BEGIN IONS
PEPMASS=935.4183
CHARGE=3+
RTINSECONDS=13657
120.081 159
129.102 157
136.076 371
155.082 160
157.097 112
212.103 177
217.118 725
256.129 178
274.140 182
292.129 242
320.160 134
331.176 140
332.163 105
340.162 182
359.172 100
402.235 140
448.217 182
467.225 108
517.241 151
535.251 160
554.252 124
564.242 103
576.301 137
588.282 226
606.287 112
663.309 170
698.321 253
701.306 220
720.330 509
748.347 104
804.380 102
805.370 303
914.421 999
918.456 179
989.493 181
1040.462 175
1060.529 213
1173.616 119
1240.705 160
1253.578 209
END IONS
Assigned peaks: [(217.118, "y(2)"), (274.140, "y(3)"), (914.421, "y(11)"), (1253.578, "y(16)"), (157.097, "b(1)"), (320.160, "b(2)"), (448.217, "b(3)"), (535.251, "b(4)"), (606.287, "b(5)"), (663.309, "b(6)"), (720.330, "b(7)"), (256.129, "y(3)-H2O"), (517.241, "b(4)-H2O"), (588.282, "b(5)-H2O"), (129.102, "a(1)"), (155.082, "PG internal"), (212.103, "PGG internal"), (292.129, "YQ internal"), (340.162, "PGGGA internal"), (359.172, "PGGF internal"), (467.225, "PPSGGA internal"), (120.081, "Imm-F"), (136.076, "Imm-Y")]
Match: (carb)-LYQSAGGMPGGMPGGFPGGGAPPSGGASSGPT
Posterior probability: 0.90
Elemental formula: C119H178N34O41S2; Monoisotopic mass: 2803.2330 Da; Mass error: +0.0 ppm; Protein's organism: Homo sapiens; Precursor neutral mass: 2803.233 Da; Order taken from the database: M8-F16, P17-A21, P22-S29, P31-T32

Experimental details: Organism: Homo sapiens. The sample: material: cell line; strain: SNU119. Frag. method: HCD.